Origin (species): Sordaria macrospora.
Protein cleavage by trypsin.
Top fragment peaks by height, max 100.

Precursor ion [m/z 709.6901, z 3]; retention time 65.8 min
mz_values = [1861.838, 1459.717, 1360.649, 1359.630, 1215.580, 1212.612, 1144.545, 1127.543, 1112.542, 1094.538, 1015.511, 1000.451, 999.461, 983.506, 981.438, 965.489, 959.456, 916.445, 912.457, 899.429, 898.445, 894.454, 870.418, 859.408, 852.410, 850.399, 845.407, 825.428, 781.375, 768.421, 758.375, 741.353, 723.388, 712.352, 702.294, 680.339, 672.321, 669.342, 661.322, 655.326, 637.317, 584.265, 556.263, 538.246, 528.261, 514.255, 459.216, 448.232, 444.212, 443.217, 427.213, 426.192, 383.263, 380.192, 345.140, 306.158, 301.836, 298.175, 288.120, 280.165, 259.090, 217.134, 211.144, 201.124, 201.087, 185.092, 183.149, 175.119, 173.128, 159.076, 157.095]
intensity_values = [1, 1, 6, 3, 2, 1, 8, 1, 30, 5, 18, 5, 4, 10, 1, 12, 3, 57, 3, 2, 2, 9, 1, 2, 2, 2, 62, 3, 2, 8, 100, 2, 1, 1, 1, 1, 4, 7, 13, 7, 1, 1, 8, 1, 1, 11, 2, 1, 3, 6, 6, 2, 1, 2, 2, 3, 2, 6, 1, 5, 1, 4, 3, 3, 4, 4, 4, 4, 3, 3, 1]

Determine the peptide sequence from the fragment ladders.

Precursor: m/z 709.6901; charge: 3+; neutral mass: 2126.048 Da.

In the y series, reading runs from the C-terminus and begins at water plus a proton (19.018):
y1 175.119: +156.101 = R
y2 306.158: +131.039 = M
y3 443.217: +137.059 = H
y4 514.255: +71.038 = A
y5 661.322: +147.067 = F
y6 758.375: +97.053 = P
y7 845.407: +87.032 = S
y8 916.445: +71.038 = A
y9 1015.511: +99.066 = V
y10 1144.545: +129.034 = E
y11 1215.580: +71.035 = A
y13 1359.630: +144.050 = maybe G + S; order not shown
The whole peptide (MH+) lies 767.43 above the last y ion, matching unidentified residues

b series, N-terminal end first, starting from the mass of a proton (1.007):
b2 211.144: +210.137 = maybe L/I + P; order not shown
b3 298.175: +87.031 = S
b 669.342: +371.167 = unidentified residues
b 768.421: +99.079 = V
b 825.428: +57.007 = G
b 912.457: +87.029 = S
b 983.506: +71.049 = A
b 1112.542: +129.036 = E

These steps get as far as [210.137 Da]S[371.167 Da]VGSAEVASPFAHMR, leaving the gaps open.

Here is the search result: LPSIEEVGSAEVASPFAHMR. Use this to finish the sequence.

210.137 = LP (calculated 210.137)
371.167 = IEE (calculated 371.169)
The whole peptide comes to 2126.047 Da, against 2126.048 measured.

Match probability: 98%
Fragment annotation: 157.095 internal VG, 159.076 internal SA, 173.128 internal SI-CO, 175.119 y(1), 183.149 a(2), 185.092 internal PS, 201.087 internal AE, 201.124 internal SI, 211.144 b(2), 259.090 internal EE, 280.165 b(3)-H2O, 288.120 internal SAE, 298.175 b(3), 306.158 y(2), 345.140 internal GSAE, 426.192 y(3)-NH3, 443.217 y(3), 514.255 y(4), 556.263 internal PSIEE, 584.265 internal PFAHM, 655.326 internal PSIEEV, 661.322 y(5), 669.342 b(6), 680.339 y(13)++, 741.353 y(6)-NH3, 758.375 y(6), 768.421 b(7), 825.428 b(8), 845.407 y(7), 850.399 y(16)-NH3++, 894.454 b(9)-H2O, 898.445 y(8)-H2O, 899.429 y(8)-NH3, 912.457 b(9), 916.445 y(8), 965.489 b(10)-H2O, 983.506 b(10), 1015.511 y(9), 1094.538 b(11)-H2O, 1112.542 b(11), 1127.543 y(10)-NH3, 1144.545 y(10), 1215.580 y(11), 1359.630 y(13)